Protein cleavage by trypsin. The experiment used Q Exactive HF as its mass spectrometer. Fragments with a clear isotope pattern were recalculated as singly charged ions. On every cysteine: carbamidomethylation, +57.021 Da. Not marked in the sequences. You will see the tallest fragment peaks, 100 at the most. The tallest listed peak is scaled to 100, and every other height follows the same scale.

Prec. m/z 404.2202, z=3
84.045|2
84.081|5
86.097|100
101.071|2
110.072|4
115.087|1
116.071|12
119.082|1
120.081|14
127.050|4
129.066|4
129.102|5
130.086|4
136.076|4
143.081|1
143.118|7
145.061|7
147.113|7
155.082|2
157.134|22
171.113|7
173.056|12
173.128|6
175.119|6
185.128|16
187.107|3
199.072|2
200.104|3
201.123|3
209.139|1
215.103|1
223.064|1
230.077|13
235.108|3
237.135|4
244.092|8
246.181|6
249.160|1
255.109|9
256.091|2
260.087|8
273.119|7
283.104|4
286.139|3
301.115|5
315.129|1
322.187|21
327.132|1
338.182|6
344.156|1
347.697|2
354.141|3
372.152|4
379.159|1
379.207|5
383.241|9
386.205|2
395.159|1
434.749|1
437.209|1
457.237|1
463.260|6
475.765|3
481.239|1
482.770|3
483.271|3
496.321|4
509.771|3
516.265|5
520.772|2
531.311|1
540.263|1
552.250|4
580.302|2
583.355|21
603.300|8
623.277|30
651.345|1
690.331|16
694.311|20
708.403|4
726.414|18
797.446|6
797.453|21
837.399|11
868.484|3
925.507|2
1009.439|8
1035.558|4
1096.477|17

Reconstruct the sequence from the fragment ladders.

Precursor m/z 404.2202, charge 3+, neutral mass 1209.639 Da.

y ladder, read from the C-terminal end, beginning with water plus a proton (19.018):
y1 147.113: +128.095 = K
y2 246.181: +99.068 = V
y3 383.241: +137.060 = H
y4 496.321: +113.080 = L/I
y5 583.355: +87.034 = S
y6 726.414: +143.059 = E(+14.02)
y7 797.453: +71.039 = A
y8 868.484: +71.031 = A
y9 925.507: +57.023 = G
From the final y ion to the full peptide (MH+): 285.14 = maybe E + R, or V + W; order not shown

With a proton (1.007) as the starting point, the b ladder from the N-terminus reads:
b2 171.113: +170.106 = maybe A + V, or G + L/I; order not shown
b3 286.139: +115.026 = D

Reading, N- to C-terminus: {170.106}DGAAE[+14.0157]SLHVK (unresolved stretches are given as masses). L = Leu or Ile.

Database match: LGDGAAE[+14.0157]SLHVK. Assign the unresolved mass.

170.106: LG, 170.106 by calculation
Its calculated mass is 1209.635 Da, and the precursor gives 1209.639.

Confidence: strong
Marked peaks: 84.081 Imm-K-17; 86.097 Imm-L/I; 110.072 Imm-H; 129.102 y1-18; 130.086 y1-17; 143.118 a2; 147.113 y1; 171.113 b2; 200.104 GAA internal; 230.077 GDG internal; 244.092 DGA internal; 246.181 y2; 286.139 b3; 301.115 GDGA internal; 315.129 DGAA internal; 338.182 SLH internal; 383.241 y3; 434.749 y8(2+); 463.260 y9(2+); 481.239 E[+14.0157]SLH internal; 496.321 y4; 520.772 y10(2+); 583.355 y5; 708.403 y6-18; 726.414 y6; 797.453 y7; 868.484 y8; 925.507 y9